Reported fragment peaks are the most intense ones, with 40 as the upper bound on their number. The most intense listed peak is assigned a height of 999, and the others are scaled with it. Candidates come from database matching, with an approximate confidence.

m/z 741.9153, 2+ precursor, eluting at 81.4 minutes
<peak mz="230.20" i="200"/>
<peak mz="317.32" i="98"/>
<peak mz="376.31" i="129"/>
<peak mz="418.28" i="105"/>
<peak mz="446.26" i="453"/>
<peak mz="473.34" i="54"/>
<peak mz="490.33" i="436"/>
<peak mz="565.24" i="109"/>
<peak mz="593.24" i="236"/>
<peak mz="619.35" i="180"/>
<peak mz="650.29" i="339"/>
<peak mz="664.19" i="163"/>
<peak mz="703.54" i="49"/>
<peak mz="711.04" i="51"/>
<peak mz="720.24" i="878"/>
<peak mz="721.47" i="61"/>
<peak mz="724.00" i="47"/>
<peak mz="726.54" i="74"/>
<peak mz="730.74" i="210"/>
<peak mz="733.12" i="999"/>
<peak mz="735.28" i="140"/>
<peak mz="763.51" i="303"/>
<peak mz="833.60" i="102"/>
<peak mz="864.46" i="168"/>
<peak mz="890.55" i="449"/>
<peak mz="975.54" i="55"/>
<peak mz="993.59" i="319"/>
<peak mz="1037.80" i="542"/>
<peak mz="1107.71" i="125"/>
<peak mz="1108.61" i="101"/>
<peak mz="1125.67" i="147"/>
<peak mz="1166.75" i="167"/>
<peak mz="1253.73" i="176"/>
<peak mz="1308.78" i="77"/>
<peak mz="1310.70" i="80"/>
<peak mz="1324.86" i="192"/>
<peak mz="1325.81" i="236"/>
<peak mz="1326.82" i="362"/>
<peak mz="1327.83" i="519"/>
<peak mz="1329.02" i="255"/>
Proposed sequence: (tmt)-SEFGITENK(tmt)
Assignment confidence: almost certain, 99%
PTMs: a TMT 6/10/11-plex tag on the N-terminus and a TMT 6/10/11-plex tag on K9
Error: +1.9 ppm
Protein: Alpha-actinin A (PAPYR_10900, A0ABQ8U4V7)
Residues: 926-934
Taxon: Paratrimastix pyriformis
Identified fragments:
mz,ion
317.32,b1
376.31,y1
418.28,a2
446.26,b2
473.34,y2-NH3
490.33,y2
565.24,a3
593.24,b3
619.35,y3
650.29,b4
703.54,y4-NH3
720.24,y4
733.12,precursor-H2O++
763.51,b5
833.60,y5
864.46,b6
890.55,y6
975.54,b7-H2O
993.59,b7
1037.80,y7
1107.71,b8
1108.61,b8 iso1
1166.75,y8

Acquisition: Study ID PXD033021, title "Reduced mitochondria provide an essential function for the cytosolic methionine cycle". Sample species: Paratrimastix pyriformis. The sample: material: cells; tmt channels: differential centrifugation subcellular fractions (LOPIT). Digestion: trypsin. How were the spectra acquired? On Orbitrap Fusion, using CID. Expect fragment mass errors of up to 0.5 m/z.